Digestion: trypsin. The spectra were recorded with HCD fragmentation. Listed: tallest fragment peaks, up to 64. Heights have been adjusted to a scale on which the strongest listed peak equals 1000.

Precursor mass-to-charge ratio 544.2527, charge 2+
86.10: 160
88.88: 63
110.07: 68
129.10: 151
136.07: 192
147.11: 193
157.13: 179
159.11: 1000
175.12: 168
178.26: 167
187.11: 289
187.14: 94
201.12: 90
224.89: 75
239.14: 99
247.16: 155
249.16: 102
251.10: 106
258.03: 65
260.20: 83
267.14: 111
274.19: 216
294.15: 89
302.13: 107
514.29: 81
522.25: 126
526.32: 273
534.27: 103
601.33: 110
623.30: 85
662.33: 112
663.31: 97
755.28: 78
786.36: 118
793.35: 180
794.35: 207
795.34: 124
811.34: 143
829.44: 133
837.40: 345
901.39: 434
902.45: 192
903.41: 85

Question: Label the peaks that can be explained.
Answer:
  147.11 y1
  294.15 y2
  522.25 y4
  623.30 y5
  786.36 y6
  901.39 y7
  187.11 b2
  302.13 b3
  794.35 b7
  129.10 y1-H2O
  159.11 a2
  86.10 imm. L/I
  136.07 imm. Y

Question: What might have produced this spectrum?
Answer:
1. SVDYTDIM[Oxidation]K: 0.99

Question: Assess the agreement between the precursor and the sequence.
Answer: With a calculated m/z of 544.2524, the error comes to +0.5 ppm.

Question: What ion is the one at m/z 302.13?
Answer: Assignment for m/z 302.13: b3, i.e. the first 3 residues (SVD), charge 1+.

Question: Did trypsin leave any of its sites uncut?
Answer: Zero missed sites.

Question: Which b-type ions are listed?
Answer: b2, b3 and b7.